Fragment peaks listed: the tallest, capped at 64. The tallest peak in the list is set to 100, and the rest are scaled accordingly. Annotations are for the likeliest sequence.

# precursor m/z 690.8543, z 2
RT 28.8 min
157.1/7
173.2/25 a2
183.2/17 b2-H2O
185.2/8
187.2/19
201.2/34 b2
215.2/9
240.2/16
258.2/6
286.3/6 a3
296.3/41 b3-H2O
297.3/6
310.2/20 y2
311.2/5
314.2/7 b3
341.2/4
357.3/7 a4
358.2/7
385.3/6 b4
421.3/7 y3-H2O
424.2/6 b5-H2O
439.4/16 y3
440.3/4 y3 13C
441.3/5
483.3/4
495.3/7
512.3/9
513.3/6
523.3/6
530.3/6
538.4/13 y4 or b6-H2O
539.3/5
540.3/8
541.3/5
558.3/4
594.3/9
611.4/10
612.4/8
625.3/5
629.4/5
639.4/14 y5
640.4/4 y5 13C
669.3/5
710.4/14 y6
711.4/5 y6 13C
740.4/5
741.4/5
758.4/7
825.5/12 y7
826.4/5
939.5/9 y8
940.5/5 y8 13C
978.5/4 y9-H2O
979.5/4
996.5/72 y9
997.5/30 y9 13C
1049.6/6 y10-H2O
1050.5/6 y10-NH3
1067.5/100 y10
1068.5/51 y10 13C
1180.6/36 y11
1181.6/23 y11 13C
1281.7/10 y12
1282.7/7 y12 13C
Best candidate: VTIAGNDATVEKY
ID confidence: near certain, 99%
Modifications: none | Formula: C60H97N15O22 | Precursor mass error: +0.6 ppm | Matched intensity: 74% | Backbone bonds with an ion: 10 of 12 | Residues whose order the peaks leave open: T9-V10, K12-Y13

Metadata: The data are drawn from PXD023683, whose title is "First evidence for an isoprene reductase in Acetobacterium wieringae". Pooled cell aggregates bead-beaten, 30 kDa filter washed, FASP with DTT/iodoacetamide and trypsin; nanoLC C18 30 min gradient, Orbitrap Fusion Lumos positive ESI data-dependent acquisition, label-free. Sample conditions: organism: enrichment culture (Acetobacterium wieringae and Comamonas sp.); material: cells; medium: H2/bicarbonate minimal medium; treatment: no isoprene; time: 10 days. The proteins were cleaved with trypsin. The spectra come from Orbitrap Fusion Lumos, and fragmentation was by HCD. MS2 resolution: low (0.5 m/z tolerance).